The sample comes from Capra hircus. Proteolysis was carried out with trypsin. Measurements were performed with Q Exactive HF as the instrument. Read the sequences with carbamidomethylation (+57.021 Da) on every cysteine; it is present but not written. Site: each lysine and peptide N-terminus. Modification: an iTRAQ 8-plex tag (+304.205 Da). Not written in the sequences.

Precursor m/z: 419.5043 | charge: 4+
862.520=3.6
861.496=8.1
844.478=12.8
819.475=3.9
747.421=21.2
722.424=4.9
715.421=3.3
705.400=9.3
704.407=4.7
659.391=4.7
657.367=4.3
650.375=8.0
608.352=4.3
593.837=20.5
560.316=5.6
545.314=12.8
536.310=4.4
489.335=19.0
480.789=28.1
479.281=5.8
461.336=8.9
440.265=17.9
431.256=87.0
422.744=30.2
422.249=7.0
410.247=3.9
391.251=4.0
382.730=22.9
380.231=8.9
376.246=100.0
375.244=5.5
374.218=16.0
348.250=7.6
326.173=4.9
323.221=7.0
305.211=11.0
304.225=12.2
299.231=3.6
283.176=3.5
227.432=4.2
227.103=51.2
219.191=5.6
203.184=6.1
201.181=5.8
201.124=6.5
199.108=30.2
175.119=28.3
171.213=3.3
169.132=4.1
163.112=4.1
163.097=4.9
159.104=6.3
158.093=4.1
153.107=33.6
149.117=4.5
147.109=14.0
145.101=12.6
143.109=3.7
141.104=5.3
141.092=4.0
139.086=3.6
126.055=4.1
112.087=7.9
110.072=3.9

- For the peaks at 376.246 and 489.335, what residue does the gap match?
  The residue mass of leucine or isoleucine (L/I) is 113.084, which matches the gap of 113.089.

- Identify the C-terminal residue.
  Arginine, written R.

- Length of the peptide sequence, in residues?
  The peptide is 13 residues long.

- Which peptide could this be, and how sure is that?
  #1 ALPEVPPARPPAR | 99%

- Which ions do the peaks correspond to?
  imm R-17 112.087
y(1)-17 158.093
y(1) 175.119
internal PE-28 199.108
internal PE 227.103
tag ion 305.211
internal PEV 326.173
a(1) 348.250
y(7)-17^2+ 374.218
b(1) 376.246
y(7)^2+ 382.730
y(4)-18 422.249
y(8)-17^2+ 422.744
y(8)^2+ 431.256
y(4) 440.265
a(2) 461.336
y(9)^2+ 480.789
b(2) 489.335
y(10)-18^2+ 536.310
y(10)^2+ 545.314
y(11)^2+ 593.837
y(12)^2+ 650.375
b(4) 715.421
y(7)-17 747.421
y(8)-17 844.478
y(8) 861.496